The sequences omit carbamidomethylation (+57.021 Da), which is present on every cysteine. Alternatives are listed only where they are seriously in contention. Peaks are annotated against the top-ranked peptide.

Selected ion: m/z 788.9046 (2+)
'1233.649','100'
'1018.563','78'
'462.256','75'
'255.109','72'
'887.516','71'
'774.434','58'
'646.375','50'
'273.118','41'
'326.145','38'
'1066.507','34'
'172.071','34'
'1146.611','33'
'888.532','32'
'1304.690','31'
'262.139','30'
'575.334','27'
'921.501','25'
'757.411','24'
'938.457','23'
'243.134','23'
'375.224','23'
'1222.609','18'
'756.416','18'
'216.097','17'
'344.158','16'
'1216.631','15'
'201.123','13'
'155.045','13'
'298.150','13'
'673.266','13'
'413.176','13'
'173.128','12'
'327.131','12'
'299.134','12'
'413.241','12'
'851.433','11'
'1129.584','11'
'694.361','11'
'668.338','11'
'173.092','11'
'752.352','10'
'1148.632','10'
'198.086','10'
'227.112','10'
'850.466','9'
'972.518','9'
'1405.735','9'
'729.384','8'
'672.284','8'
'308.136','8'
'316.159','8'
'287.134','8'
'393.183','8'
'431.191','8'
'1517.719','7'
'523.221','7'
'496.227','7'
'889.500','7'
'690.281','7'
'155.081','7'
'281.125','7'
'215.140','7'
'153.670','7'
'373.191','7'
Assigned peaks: 262.139 y2 +DK | 375.224 y3 +L | 462.256 y4 +S | 575.334 y5 +L | 646.375 y6 +A | 774.434 y7 +Q | 887.516 y8 +I | 1018.563 y9 +M | 1146.611 y10 +Q | 1233.649 y11 +S | 1304.690 y12 +A | 1405.735 y13 +T | 172.071 b2 +GN | 273.118 b3 +T | 344.158 b4 +A | 431.191 b5 +S | 690.281 b7 +QM | 756.416 y7-H2O | 757.411 y7-NH3 | 1129.584 y10-NH3 | 1216.631 y11-NH3 | 694.361 y13-H2O 2+ | 155.045 b2-NH3 | 255.109 b3-H2O | 326.145 b4-H2O | 327.131 b4-NH3 | 413.176 b5-H2O | 672.284 b7-H2O | 673.266 b7-NH3 | 316.159 a4 | 155.081 internal TA-H2O | 173.092 internal TA | 173.128 internal LS-CO | 198.086 internal NT-H2O | 201.123 internal LS | 216.097 internal NT | 287.134 internal NTA | 373.191 internal QMI
Peptide candidates:
1. GNTASQMIQALSLDK | very high, 99%
Modifications: none; Theoretical neutral mass: 1575.7927 Da; Mass error: +1.3 ppm; Bond coverage: 12 of 14; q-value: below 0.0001; Precursor neutral mass: 1575.795 Da; Order not shown by the fragments: G1-N2, D14-K15

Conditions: The sample was sourced from Cricetulus griseus. The sample: strain: CHO-K1 (monoclonal antibody producing); material: cells; medium: SFM-II; treatment: temperature shift to 31 °C. The proteins had been digested by trypsin. The peptide ions were fragmented by HCD; the mass spectrometer was Orbitrap Eclipse.